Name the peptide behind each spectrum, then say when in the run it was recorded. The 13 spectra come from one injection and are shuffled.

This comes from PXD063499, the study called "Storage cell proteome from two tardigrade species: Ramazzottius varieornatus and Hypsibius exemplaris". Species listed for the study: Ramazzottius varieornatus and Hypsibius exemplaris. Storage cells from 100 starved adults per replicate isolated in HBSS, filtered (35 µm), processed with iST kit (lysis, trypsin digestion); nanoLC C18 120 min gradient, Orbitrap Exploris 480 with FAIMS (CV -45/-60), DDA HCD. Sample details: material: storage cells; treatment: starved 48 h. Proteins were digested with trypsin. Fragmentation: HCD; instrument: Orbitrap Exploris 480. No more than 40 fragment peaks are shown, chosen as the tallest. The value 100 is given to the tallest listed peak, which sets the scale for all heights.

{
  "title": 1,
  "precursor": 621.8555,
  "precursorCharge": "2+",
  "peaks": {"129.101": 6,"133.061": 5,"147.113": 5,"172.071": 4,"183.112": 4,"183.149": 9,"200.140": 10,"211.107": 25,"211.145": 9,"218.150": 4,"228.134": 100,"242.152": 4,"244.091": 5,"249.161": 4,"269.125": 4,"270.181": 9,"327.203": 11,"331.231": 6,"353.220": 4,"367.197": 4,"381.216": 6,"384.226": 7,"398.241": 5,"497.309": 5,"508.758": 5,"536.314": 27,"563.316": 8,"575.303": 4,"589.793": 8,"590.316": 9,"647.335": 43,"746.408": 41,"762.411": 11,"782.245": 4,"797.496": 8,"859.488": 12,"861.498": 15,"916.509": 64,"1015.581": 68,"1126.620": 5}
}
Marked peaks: 129.101 y(1)-H2O | 147.113 y(1) | 200.140 a(2) | 211.107 b(2)-NH3 | 218.150 y(2) | 228.134 b(2) | 270.181 internal VGI | 327.203 b(3) | 331.231 y(3) | 367.197 b(4)-NH3 | 384.226 b(4) | 398.241 internal QVGI | 497.309 b(5) | 563.316 y(12)-H2O++ | 590.316 y(6) | 647.335 y(7) | 746.408 y(8) | 859.488 y(9) | 916.509 y(10) | 1015.581 y(11) | 1126.620 y(12)-NH3
Peptide: VQVGIVGGSDLAK
Assignment confidence: 99%
RT: 62.7 min

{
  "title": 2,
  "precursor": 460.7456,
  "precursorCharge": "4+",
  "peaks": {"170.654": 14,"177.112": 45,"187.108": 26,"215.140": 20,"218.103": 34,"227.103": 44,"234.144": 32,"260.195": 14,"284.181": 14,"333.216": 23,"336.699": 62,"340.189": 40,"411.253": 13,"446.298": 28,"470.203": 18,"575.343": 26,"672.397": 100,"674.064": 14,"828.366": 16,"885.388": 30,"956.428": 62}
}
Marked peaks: 187.108 internal SV | 215.140 y(4)-NH3++ | 227.103 internal PE | 234.144 y(2) | 333.216 y(3) | 336.699 y(6)++ | 340.189 internal IPE | 446.298 y(4) | 470.203 b(9)-NH3++ | 575.343 y(5) | 672.397 y(6) | 828.366 b(7) | 885.388 b(8) | 956.428 b(9)
Peptide: NDFHSVQGAVIPEIVSK
Assignment confidence: 99%
RT: 78.2 min

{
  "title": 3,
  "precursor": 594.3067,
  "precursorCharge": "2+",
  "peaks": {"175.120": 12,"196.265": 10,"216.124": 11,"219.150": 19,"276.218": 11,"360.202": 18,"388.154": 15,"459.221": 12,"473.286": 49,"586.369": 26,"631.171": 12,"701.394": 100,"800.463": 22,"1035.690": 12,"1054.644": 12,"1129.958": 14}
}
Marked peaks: 175.120 y(1) | 360.202 y(3) | 388.154 b(3) | 473.286 y(4) | 586.369 y(5) | 701.394 y(6) | 800.463 y(7)
Peptide: [Gln->pyro-Glu]-QEFVDIINAR
Assignment confidence: 99%
RT: 112.7 min

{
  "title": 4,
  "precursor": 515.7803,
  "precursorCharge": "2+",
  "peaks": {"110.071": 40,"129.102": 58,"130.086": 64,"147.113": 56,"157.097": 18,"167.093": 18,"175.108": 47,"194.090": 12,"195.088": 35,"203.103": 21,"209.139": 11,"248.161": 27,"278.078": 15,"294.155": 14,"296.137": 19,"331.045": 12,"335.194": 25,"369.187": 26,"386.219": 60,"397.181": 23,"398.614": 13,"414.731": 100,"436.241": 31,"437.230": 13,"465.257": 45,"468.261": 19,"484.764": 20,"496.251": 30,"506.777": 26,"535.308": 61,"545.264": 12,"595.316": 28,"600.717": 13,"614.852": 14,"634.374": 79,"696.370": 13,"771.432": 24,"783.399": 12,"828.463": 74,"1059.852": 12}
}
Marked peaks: 110.071 immonium H | 129.102 y(1)-H2O | 130.086 y(1)-NH3 | 147.113 y(1) | 167.093 internal GH-CO | 175.108 a(2) | 195.088 internal GH | 203.103 b(2) | 248.161 y(2) | 294.155 internal GHV | 296.137 internal TGH | 335.194 y(3) | 369.187 a(4) | 386.219 y(7)++ | 397.181 b(4) | 414.731 y(8)++ | 436.241 y(4) | 465.257 y(9)++ | 496.251 b(5) | 506.777 prec-H2O++ | 535.308 y(5) | 595.316 b(6) | 634.374 y(6) | 696.370 b(7) | 771.432 y(7) | 783.399 b(8) | 828.463 y(8)
Peptide: TTGHVVTSTK
Assignment confidence: 99%
RT: 10.0 min

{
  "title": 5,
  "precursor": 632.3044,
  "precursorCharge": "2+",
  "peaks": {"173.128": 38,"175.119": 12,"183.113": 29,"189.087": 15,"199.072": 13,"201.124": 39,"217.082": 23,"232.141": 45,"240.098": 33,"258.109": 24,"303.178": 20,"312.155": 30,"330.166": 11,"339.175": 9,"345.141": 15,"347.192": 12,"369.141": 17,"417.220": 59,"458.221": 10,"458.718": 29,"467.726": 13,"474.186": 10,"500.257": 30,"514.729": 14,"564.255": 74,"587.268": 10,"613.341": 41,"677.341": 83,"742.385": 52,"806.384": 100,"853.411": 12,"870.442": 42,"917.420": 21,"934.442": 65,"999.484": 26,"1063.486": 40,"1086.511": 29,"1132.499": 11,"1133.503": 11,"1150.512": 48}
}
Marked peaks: 173.128 a(2) | 175.119 y(1) | 183.113 b(2)-H2O | 189.087 internal SE-CO | 199.072 internal SE-H2O | 201.124 b(2) | 217.082 internal SE | 232.141 y(2) | 240.098 internal EQ-H2O | 258.109 internal EQ | 303.178 y(3) | 312.155 b(3)-H2O | 330.166 b(3) | 339.175 y(6)++ | 345.141 internal SEQ | 417.220 y(4) | 458.221 b(4) | 458.718 y(8)-H2O++ | 467.726 y(8)++ | 474.186 internal SEQE | 500.257 y(5)-CH4SO | 564.255 y(5) | 587.268 b(5) | 613.341 y(6)-CH4SO | 677.341 y(6) | 742.385 y(7)-CH4SO | 806.384 y(7) | 870.442 y(8)-CH4SO | 917.420 y(8)-NH3 | 934.442 y(8) | 999.484 y(9)-CH4SO | 1063.486 y(9) | 1086.511 y(10)-CH4SO | 1132.499 y(10)-H2O | 1133.503 y(10)-H2O isotope | 1150.512 y(10)
Peptide: LSEQELM[Oxidation]NAGR
Assignment confidence: 99%
RT: 49.5 min

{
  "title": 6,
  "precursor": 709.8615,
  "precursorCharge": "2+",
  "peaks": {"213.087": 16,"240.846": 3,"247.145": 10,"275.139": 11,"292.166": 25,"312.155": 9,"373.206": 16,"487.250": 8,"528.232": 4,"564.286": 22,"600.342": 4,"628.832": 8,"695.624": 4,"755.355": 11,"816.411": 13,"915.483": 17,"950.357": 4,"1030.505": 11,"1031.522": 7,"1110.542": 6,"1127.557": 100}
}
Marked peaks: 213.087 internal PD | 275.139 b(2)-NH3 | 292.166 b(2) | 312.155 internal PDV | 373.206 y(3) | 487.250 y(4) | 528.232 internal PDVSE | 564.286 y(10)++ | 600.342 y(5) | 816.411 y(7) | 915.483 y(8) | 1030.505 y(9) | 1110.542 y(10)-NH3 | 1127.557 y(10)
Peptide: YKPDVSELNPEK
Assignment confidence: 99%
RT: 50.2 min

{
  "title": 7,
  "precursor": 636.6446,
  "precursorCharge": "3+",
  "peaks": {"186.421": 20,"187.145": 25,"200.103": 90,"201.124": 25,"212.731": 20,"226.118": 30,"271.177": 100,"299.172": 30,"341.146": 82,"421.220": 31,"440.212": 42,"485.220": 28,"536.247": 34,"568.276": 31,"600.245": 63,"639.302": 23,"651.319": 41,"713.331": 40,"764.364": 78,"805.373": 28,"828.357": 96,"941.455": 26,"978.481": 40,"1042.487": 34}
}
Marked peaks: 200.103 b(3) | 226.118 internal PQ | 271.177 a(4) | 299.172 b(4) | 341.146 internal PQD | 421.220 y(3)-CH4SO | 440.212 internal VPQD | 485.220 y(3) | 536.247 y(4)-CH4SO | 568.276 internal PQDVQ | 600.245 y(4) | 713.331 y(5) | 764.364 y(6)-CH4SO | 805.373 y(13)++ | 828.357 y(6) | 1042.487 y(8)
Peptide: AAGVPQDVQTLDIDYM[Oxidation]R
Assignment confidence: 99%
RT: 82.7 min

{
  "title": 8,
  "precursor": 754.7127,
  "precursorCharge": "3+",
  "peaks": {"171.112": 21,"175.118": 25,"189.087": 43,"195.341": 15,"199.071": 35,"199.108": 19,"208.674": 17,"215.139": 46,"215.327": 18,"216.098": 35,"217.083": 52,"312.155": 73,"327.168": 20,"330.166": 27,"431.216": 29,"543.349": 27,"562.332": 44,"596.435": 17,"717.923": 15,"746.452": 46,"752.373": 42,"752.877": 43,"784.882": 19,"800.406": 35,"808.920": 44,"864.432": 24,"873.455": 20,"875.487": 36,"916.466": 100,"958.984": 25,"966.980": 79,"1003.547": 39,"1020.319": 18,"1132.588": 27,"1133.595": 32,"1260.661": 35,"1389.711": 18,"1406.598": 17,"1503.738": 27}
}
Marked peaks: 175.118 y(1) | 189.087 a(2) | 199.071 b(2)-H2O | 215.139 internal TL | 216.098 internal SQ | 217.083 b(2) | 312.155 b(3)-H2O | 330.166 b(3) | 431.216 b(4) | 562.332 y(5) | 746.452 y(7) | 752.373 y(13)++ | 752.877 y(13)++ isotope | 800.406 y(14)-NH3++ | 808.920 y(14)++ | 864.432 y(15)-NH3++ | 875.487 y(8) | 916.466 y(16)++ | 966.980 y(17)++ | 1003.547 y(9) | 1132.588 y(10) | 1133.595 y(10) isotope | 1260.661 y(11) | 1503.738 y(13)
Peptide: DTLTSQIDQQEQEALASTKR
Assignment confidence: 99%
RT: 82.8 min

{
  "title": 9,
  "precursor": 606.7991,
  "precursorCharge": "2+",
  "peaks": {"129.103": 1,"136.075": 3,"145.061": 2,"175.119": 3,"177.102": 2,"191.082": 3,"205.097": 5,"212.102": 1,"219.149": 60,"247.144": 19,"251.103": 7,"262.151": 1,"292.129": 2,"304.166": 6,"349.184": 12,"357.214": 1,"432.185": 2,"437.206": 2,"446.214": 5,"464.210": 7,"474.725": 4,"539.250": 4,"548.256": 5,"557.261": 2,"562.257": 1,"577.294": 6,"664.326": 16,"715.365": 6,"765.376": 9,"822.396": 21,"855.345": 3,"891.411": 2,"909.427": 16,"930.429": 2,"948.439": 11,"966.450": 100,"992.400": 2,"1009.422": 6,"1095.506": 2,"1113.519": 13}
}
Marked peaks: 145.061 internal GS | 175.119 y(1) | 177.102 internal FG-CO | 205.097 internal FG | 219.149 a(2) | 247.144 b(2) | 262.151 y(2) | 292.129 internal FGS | 304.166 b(3) | 349.184 y(3) | 446.214 y(9)-H2O++ | 464.210 y(4) | 474.725 y(10)-H2O++ | 548.256 y(11)-H2O++ | 557.261 y(11)++ | 577.294 y(5) | 664.326 y(6) | 765.376 y(7) | 822.396 y(8) | 891.411 y(9)-H2O | 909.427 y(9) | 948.439 y(10)-H2O | 966.450 y(10) | 1095.506 y(11)-H2O | 1113.519 y(11)
Peptide: VFGSGTSLDSSR
Assignment confidence: 99%
RT: 49.7 min

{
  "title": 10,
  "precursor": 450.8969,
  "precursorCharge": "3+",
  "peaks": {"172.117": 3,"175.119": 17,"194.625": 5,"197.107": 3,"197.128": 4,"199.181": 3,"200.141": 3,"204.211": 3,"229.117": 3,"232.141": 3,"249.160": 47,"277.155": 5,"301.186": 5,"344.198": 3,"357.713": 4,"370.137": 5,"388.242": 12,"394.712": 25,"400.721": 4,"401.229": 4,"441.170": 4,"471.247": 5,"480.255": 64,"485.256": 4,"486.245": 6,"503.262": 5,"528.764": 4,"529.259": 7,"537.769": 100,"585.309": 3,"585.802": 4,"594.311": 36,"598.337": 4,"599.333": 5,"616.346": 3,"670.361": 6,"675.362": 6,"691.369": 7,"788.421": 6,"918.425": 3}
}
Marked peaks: 175.119 y(1) | 194.625 y(3)++ | 229.117 internal LD | 249.160 a(2) | 277.155 b(2) | 344.198 y(6)++ | 388.242 y(3) | 471.247 y(9)-H2O++ | 480.255 y(9)++ | 485.256 y(4)-H2O | 486.245 y(4)-NH3 | 528.764 y(10)-H2O++ | 529.259 y(10)-NH3++ | 537.769 y(10)++ | 585.309 y(11)-H2O++ | 585.802 y(11)-NH3++ | 594.311 y(11)++ | 598.337 y(5)-H2O | 670.361 y(6)-NH3
Peptide: YLDGNTALDGRR
Assignment confidence: 99%
RT: 42.2 min

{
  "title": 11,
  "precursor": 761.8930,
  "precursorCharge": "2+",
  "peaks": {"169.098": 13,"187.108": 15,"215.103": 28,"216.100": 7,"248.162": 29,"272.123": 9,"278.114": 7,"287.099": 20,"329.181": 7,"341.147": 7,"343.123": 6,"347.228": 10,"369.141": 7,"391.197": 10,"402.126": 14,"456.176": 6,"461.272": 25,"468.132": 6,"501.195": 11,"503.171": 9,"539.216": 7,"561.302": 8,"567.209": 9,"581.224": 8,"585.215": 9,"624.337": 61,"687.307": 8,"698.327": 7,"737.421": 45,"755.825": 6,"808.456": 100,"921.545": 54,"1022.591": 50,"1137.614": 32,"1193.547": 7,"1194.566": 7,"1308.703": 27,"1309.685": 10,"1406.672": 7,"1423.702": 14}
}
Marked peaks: 187.108 a(2) | 215.103 b(2) | 248.162 y(2) | 272.123 b(3) | 278.114 internal YN | 287.099 internal DGN | 347.228 y(3) | 369.141 b(4)-NH3 | 391.197 internal IYN | 402.126 internal DGND | 461.272 y(4) | 501.195 b(5) | 585.215 b(6)-NH3 | 624.337 y(5) | 737.421 y(6) | 808.456 y(7) | 921.545 y(8) | 1022.591 y(9) | 1137.614 y(10) | 1406.672 y(13)-NH3 | 1423.702 y(13)
Peptide: VDGNDTLAIYNVTK
Assignment confidence: 99%
RT: 76.9 min

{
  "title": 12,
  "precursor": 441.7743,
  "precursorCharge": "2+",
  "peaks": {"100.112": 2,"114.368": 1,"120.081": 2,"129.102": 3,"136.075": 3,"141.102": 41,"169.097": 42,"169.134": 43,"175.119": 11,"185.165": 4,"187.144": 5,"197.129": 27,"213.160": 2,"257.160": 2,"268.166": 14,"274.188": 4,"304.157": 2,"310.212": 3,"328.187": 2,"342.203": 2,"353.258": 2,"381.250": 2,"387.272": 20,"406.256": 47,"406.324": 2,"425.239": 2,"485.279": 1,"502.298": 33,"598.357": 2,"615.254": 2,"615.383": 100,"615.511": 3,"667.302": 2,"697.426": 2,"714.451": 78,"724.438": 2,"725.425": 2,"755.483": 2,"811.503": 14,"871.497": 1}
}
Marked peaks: 141.102 a(2) | 169.097 b(2) | 169.134 internal PV-CO | 175.119 y(1) | 185.165 internal VI-CO | 197.129 internal PV | 213.160 internal VI | 257.160 y(2)-NH3 | 268.166 b(3) | 274.188 y(2) | 310.212 internal PVI | 328.187 internal VID | 342.203 internal IDL | 353.258 a(4) | 381.250 b(4) | 387.272 y(3) | 406.256 y(7)++ | 425.239 internal PVID | 502.298 y(4) | 598.357 y(5)-NH3 | 615.383 y(5) | 697.426 y(6)-NH3 | 714.451 y(6) | 811.503 y(7)
Peptide: APVIDLVR
Assignment confidence: 99%
RT: 67.2 min

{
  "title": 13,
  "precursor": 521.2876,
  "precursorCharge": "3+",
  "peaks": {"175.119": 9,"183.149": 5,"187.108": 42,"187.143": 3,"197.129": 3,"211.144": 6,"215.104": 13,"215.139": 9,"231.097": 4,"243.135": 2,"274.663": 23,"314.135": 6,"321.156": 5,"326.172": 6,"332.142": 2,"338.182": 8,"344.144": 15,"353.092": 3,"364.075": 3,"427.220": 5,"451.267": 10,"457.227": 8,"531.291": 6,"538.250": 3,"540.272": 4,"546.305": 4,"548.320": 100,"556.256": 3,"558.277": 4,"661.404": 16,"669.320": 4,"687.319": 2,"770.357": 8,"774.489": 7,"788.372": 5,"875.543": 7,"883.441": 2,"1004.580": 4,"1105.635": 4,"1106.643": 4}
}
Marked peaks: 175.119 y(1) | 183.149 internal LP-CO | 187.108 a(2) | 187.143 internal IT-CO | 197.129 internal IT-H2O | 211.144 internal LP | 215.104 b(2) | 215.139 internal IT | 231.097 internal TE | 243.135 internal EI | 274.663 y(4)++ | 321.156 y(2)-NH3 | 338.182 y(2) | 344.144 b(3) | 451.267 y(3) | 457.227 b(4) | 531.291 y(4)-NH3 | 540.272 b(5)-H2O | 548.320 y(4) | 558.277 b(5) | 661.404 y(5) | 687.319 b(6) | 770.357 b(7)-H2O | 774.489 y(6) | 788.372 b(7) | 875.543 y(7) | 883.441 b(8)-H2O | 1004.580 y(8) | 1105.635 y(9) | 1106.643 y(9) isotope
Peptide: DVEITETLLPLYR
Assignment confidence: 99%
RT: 116.9 min